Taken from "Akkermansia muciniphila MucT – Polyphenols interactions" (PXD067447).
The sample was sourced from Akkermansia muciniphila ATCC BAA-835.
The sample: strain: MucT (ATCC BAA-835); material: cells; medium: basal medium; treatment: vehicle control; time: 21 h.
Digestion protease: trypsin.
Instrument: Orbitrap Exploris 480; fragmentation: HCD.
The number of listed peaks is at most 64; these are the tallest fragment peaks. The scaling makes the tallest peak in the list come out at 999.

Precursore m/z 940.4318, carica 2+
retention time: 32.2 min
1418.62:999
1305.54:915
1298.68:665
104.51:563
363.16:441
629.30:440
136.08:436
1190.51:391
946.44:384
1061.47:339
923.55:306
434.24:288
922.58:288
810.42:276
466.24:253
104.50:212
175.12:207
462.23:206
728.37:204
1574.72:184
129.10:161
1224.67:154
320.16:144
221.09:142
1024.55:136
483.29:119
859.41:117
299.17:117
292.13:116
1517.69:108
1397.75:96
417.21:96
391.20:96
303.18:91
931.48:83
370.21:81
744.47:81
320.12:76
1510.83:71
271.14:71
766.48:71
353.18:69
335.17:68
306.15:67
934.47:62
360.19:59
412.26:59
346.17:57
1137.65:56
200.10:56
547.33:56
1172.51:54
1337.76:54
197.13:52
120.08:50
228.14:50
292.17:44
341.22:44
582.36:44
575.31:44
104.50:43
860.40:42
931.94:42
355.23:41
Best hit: AAYGVLDEDSMVYYQR
Est. probability: 99%
Lower-ranked matches: none close
Modified residues: none
Molecular formula: C83H122N20O28S
Calculated mass: 1878.8458 Da
Precursor error: +1.7 ppm
Matched intensity: 59%
Source protein: Metallophosphoesterase (Amuc_1856, B2UN59)
Order taken from the database: A1-Y3
Ion assignments: y1 = 175.12 | y2 = 303.18 | y3 = 466.24 | y4 = 629.30 | y5 = 728.37 | y6 = 859.41 | y7 = 946.44 | y8 = 1061.47 | y9 = 1190.51 | y10 = 1305.54 | y11 = 1418.62 | y12 = 1517.69 | y13 = 1574.72 | b3 = 306.15 | b4 = 363.16 | b5 = 462.23 | b6 = 575.31 | y9-H2O = 1172.51 | a4 = 335.17 | a5 = 434.24 | a6 = 547.33 | YG internal = 221.09 | YQ internal = 292.13 | YGV internal = 320.16 | AYGV internal = 391.20 | Imm-Y = 136.08